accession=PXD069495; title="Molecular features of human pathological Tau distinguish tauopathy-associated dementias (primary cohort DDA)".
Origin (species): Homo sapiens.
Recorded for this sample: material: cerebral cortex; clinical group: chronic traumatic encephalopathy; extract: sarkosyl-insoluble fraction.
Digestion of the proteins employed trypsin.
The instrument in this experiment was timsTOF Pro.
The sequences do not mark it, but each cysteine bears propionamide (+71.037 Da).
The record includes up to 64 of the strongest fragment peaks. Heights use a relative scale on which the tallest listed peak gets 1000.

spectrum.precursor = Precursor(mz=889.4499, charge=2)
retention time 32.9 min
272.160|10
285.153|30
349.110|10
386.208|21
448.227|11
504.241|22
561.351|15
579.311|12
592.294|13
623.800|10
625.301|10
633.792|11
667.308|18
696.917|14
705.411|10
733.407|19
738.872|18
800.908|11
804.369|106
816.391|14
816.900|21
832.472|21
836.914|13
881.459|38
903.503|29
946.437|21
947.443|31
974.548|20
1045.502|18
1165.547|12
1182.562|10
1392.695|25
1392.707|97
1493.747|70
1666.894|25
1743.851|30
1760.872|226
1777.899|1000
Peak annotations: 504.241 is y4 | 667.308 is y5 | 804.369 is y6 | 946.437 is y8 | 1045.502 is y9 | 1182.562 is y10 | 1392.707 is y12 | 1493.747 is y13 | 285.153 is b3 | 386.208 is b4 | 733.407 is b7 | 832.472 is b8 | 903.503 is b9 | 974.548 is b10 | 816.391 is b15(2+) | 1165.547 is y10-NH3 | 738.872 is y13-NH3(2+) | 579.311 is b6-NH3 | 1777.899 is prec | 272.160 is internal GLT
Plausible peptides:
* NGLTPLHVAAHYDNQK, 99%
Modifications: none | Molecular formula: C78H120N24O24 | Theoretical neutral mass: 1776.8907 Da | Intensity explained: 75% | Protein: Ankyrin-2 (ANK2, Q01484) | Protein positions: 595-610 | Taxon: Homo sapiens | Residues the ladder does not order: N1-L3, P5-L6, D13-Q15